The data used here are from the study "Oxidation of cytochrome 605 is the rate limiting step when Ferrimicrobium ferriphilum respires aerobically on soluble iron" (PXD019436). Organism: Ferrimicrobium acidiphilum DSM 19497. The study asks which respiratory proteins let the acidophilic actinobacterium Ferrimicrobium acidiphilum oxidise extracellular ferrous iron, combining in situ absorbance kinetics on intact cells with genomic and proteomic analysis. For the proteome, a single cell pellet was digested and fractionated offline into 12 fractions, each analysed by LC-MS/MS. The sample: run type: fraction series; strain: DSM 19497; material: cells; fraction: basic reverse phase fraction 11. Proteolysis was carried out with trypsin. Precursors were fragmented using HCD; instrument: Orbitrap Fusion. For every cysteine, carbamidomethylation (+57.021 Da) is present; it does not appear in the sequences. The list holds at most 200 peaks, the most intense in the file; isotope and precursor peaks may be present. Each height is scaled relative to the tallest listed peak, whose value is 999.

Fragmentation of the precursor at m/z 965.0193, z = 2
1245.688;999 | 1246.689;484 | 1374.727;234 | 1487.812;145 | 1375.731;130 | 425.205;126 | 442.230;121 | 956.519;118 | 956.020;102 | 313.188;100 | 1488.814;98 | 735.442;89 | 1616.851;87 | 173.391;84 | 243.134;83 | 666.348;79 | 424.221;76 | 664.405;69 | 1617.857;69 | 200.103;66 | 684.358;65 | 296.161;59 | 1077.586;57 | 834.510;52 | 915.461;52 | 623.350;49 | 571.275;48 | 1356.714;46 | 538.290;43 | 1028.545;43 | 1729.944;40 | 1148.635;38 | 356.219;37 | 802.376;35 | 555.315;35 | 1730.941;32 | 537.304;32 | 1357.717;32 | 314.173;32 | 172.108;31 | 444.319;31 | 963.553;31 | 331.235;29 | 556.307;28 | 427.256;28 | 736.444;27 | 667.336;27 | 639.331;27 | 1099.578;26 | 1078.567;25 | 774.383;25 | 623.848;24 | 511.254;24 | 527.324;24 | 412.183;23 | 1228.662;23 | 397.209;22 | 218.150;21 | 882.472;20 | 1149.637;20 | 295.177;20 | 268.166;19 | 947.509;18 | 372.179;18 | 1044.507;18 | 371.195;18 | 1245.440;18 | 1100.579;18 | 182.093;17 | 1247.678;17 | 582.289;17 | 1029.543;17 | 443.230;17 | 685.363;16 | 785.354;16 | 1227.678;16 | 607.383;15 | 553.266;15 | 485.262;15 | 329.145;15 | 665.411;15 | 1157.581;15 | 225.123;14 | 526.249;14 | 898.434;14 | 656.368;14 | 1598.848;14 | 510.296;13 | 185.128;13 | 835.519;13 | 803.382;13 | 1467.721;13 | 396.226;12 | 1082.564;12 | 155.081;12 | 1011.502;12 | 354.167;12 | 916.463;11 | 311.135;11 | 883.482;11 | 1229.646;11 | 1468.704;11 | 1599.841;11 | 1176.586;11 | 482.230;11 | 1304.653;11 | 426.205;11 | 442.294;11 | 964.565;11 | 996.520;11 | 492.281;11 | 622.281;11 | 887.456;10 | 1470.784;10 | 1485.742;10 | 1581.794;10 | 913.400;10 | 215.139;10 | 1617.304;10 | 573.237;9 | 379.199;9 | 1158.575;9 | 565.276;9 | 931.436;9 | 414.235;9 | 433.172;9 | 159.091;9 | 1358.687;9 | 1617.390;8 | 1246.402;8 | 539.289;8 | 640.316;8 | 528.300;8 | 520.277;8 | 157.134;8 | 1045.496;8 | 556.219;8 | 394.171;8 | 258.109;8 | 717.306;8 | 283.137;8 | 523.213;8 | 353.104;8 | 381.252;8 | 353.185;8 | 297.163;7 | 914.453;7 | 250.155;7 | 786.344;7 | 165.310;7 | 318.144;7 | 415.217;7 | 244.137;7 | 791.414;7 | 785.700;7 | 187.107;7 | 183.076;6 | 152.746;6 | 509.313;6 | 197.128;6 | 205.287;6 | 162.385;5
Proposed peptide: QALELEPANEVAGYLLAK
Probability correct: 99%
Mods: none; Chemical formula: C87H141N21O28; Calculated mass: 1928.0255 Da; Mass error: -0.7 ppm; Share of listed intensity explained: 79%; Bonds covered: 14 of 17; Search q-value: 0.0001; From protein: Thioredoxin (trxA1, A0A0D8FWZ9); Neutral mass: 1928.024 Da; Residues the ladder does not order: Q1-A2, N9-E10, A17-K18
Peaks accounted for: y12+ (1245.688); y12+ isotope (1246.689); y13+ (1374.727); y14+ (1487.812); y13+ isotope (1375.731); b4-NH3+ (425.205); b4+ (442.230); p-H2O++ isotope (956.519); p-H2O++ (956.020); b3+ (313.188); y14+ isotope (1488.814); y7+ (735.442); y15+ (1616.851); LE internal (243.134); b6-H2O+ (666.348); b4-H2O+ (424.221); y6+ (664.405); y15+ isotope (1617.857); b2+ (200.103); b6+ (684.358); b3-NH3+ (296.161); y10+ (1077.586); y8+ (834.510); y12++ (623.350); y13-H2O+ (1356.714); b5-NH3+ (538.290); y16+ (1729.944); y11+ (1148.635); LEL internal (356.219); b5+ (555.315); y16+ isotope (1730.941); b5-H2O+ (537.304); y13-H2O+ isotope (1357.717); ALE internal (314.173); a2+ (172.108); y4+ (444.319); y3+ (331.235); ALEL internal (427.256); y7+ isotope (736.444); b6-NH3+ (667.336); y12++ isotope (623.848); PANEV internal (511.254); a5+ (527.324); EPAN internal (412.183); y12-NH3+ (1228.662); y2+ (218.150); y11+ isotope (1149.637); b3-H2O+ (295.177); ELE internal (372.179); b2-H2O+ (182.093); PANEVA internal (582.289); b4+ isotope (443.230); b6+ isotope (685.363); y12-H2O+ (1227.678); y5+ (607.383); LELE internal (485.262); y6+ isotope (665.411); LE-H2O internal (225.123); y15-H2O+ (1598.848); AL internal (185.128); y8+ isotope (835.519); b14-H2O+ (1467.721); ELE-H2O internal (354.167); b14-NH3+ (1468.704); y15-H2O+ isotope (1599.841); b11-H2O+ (1176.586); b13-H2O+ (1304.653); b4-NH3+ isotope (426.205); y14-NH3+ (1470.784); b15-NH3+ (1581.794); LE-CO internal (215.139); a4+ (414.235); b5-NH3+ isotope (539.289); AL-CO internal (157.134); b3-NH3+ isotope (297.163); LE internal isotope (244.137); b2-NH3+ (183.076)